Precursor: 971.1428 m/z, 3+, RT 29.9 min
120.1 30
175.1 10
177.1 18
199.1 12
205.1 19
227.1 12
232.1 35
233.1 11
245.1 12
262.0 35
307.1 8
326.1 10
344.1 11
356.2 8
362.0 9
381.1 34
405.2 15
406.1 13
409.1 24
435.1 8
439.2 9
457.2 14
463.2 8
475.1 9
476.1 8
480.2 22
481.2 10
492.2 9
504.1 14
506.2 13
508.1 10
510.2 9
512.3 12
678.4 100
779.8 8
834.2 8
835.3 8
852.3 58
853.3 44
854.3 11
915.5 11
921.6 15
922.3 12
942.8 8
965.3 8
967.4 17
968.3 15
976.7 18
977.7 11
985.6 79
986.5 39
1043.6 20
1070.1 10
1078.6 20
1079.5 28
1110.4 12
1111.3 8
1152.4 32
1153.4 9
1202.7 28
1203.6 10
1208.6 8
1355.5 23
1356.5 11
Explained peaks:
- y1, 175.1
- y2, 232.1
- y8, 852.3
- y9, 967.4
- y11, 1208.6
- y14(2+), 779.8
- y18(2+), 985.6
- y20(2+), 1078.6
- y21(2+), 1152.4
- y22(2+), 1202.7
- b3, 262.0
- b4, 409.1
- b5, 508.1
- a2, 177.1
- a4, 381.1
- a5, 480.2
- b2 or b4(2+), 205.1
- parent-H2O(3+), 965.3
- Imm-F, 120.1
Peptide call: GFGFVTFADPTNVNHVLQN(deam)GPHTLDGR
ID confidence: fairly high, 95%
Mods: deamidation on N19 | Elemental formula: C130H191N37O40 | Calculated mass: 2910.4049 Da | Mass error: +0.6 ppm | Bonds covered: 12 of 26

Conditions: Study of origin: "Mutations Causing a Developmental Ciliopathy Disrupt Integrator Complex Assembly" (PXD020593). The study's record names Drosophila melanogaster and Homo sapiens. The protein sample was treated with trypsin for digestion. Mass spectrometer used: Orbitrap Fusion. Low-resolution MS/MS; allow 0.5 m/z on fragment masses.